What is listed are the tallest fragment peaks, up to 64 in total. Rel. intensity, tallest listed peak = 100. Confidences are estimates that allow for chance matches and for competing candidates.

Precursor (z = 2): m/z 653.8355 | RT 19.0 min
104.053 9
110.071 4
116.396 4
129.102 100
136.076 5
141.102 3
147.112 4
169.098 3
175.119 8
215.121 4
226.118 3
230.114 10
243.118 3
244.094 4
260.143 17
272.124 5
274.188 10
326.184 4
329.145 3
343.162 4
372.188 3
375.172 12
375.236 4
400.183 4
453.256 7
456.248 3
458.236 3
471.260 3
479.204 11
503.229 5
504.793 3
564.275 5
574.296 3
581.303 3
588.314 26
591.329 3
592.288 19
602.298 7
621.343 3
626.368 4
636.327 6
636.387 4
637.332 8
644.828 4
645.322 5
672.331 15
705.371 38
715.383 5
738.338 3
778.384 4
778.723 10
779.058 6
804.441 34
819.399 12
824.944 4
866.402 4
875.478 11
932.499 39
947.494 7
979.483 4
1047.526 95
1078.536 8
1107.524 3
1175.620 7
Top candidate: MKDGAVLINCSR (0.99)
Mods: none
Chemical formula: C53H95N17O17S2
Intensity explained: 55%
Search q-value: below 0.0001
Taxon: Akkermansia muciniphila
Assigned peaks: 104.05 (immonium M) | 175.12 (y1) | 243.12 (b2-NH3) | 244.09 (internal DGA) | 260.14 (b2) | 343.16 (internal DGAV) | 372.19 (internal KDGA) | 375.17 (b3) | 458.24 (y9-NH3 2+) | 479.20 (y4) | 503.23 (b5) | 588.31 (y11 2+) | 592.29 (y5) | 602.30 (b6) | 644.83 (p-H2O 2+) | 645.32 (p-NH3 2+) | 705.37 (y6) | 715.38 (b7) | 804.44 (y7) | 875.48 (y8) | 932.50 (y9) | 1047.53 (y10) | 1175.62 (y11)
Further peaks fit a co-eluting peptide: TQMKFPADDVR (2+), giving 230.11 (b2) | 274.19 (y2) | 672.33 (y6) | 819.40 (y7) | 947.49 (y8) | 1078.54 (y9)

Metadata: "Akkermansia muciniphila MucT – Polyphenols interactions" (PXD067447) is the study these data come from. The origin of the sample is Akkermansia muciniphila ATCC BAA-835. The protease here was trypsin. Setup: Orbitrap Exploris 480, HCD.